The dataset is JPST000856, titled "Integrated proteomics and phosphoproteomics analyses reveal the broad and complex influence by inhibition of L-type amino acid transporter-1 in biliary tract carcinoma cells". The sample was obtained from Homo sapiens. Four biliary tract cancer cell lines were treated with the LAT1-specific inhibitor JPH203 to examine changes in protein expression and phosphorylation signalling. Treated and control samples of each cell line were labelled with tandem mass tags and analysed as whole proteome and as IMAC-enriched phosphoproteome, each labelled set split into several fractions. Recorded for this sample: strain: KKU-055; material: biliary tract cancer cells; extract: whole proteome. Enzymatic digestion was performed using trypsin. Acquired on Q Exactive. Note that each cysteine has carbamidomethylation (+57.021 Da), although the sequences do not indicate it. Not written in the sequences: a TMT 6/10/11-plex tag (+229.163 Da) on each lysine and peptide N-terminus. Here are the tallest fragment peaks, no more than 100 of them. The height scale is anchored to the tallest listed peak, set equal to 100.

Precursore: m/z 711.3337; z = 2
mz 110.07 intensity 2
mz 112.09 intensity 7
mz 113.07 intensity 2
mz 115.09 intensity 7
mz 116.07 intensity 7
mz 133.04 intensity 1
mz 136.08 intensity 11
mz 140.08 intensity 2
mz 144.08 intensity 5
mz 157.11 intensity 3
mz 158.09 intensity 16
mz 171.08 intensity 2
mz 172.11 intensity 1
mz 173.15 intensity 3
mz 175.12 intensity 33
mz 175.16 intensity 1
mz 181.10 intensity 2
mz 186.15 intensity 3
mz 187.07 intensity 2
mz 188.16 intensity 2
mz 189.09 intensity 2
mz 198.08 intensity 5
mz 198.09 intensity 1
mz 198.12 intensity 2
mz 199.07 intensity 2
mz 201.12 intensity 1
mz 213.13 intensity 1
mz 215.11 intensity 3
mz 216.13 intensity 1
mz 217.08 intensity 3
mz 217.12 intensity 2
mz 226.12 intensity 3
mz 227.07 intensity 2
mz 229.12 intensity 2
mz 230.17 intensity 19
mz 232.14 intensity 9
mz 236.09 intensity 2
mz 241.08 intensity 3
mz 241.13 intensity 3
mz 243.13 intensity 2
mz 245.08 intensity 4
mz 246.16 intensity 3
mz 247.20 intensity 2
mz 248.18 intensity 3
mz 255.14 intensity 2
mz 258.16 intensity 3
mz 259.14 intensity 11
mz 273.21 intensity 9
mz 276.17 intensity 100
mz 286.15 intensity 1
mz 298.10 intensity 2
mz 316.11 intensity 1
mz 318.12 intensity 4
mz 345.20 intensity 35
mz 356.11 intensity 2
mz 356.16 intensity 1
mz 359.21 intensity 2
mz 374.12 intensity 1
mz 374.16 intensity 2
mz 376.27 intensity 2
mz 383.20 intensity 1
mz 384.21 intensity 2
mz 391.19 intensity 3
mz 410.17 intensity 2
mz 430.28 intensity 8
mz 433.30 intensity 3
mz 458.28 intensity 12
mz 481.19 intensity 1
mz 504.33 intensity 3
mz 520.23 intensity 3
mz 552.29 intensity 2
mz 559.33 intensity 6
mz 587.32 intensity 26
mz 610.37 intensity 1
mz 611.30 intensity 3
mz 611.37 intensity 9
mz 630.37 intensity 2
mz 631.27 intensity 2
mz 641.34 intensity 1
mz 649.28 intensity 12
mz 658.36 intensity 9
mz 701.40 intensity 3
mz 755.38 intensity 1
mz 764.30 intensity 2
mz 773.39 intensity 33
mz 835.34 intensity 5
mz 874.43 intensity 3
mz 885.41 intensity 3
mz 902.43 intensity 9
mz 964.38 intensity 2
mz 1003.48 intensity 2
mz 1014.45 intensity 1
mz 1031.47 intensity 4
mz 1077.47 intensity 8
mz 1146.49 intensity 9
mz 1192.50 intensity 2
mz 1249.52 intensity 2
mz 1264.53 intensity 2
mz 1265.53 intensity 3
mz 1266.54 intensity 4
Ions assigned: 175.12 = y1 +R; 276.17 = y2 +T; 391.19 = y3 +D; 520.23 = y4 +E; 649.28 = y5 +E; 764.30 = y6 +D; 835.34 = y7 +A; 964.38 = y8 +E; 1077.47 = y9 +L; 345.20 = b1 +D; 458.28 = b2 +L; 587.32 = b3 +E; 658.36 = b4 +A; 773.39 = b5 +D; 902.43 = b6 +E; 1031.47 = b7 +E; 1146.49 = b8 +D; 157.11 = y1-H2O; 158.09 = y1-NH3; 258.16 = y2-H2O; 259.14 = y2-NH3; 374.16 = y3-NH3; 631.27 = y5-H2O; 755.38 = b5-H2O; 430.28 = a2; 559.33 = a3; 630.37 = a4; 874.43 = a6; 1003.48 = a7; 187.07 = int AD; 189.09 = int DT-CO; 199.07 = int DT-H2O; 217.08 = int DT; 227.07 = int DE-H2O; 243.13 = int LE; 245.08 = int DE; 298.10 = int EAD-H2O; 316.11 = int EAD; 356.11 = int DEE-H2O; 374.12 = int DEE; 112.09 = imm. R-NH3; 230.17 = whole tag
Match: DLEADEEDTR, 0.99
Chemical formula: C54[13C]4H93N14[15N]O26; Precursor error: +0.5 ppm; Backbone bonds with an ion: 9 of 9; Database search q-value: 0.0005; Protein: Eukaryotic translation initiation factor 2 subunit 2 (EIF2S2, P20042); Location: 53-62; Taxon: Homo sapiens; Order not fixed by the main ion series: none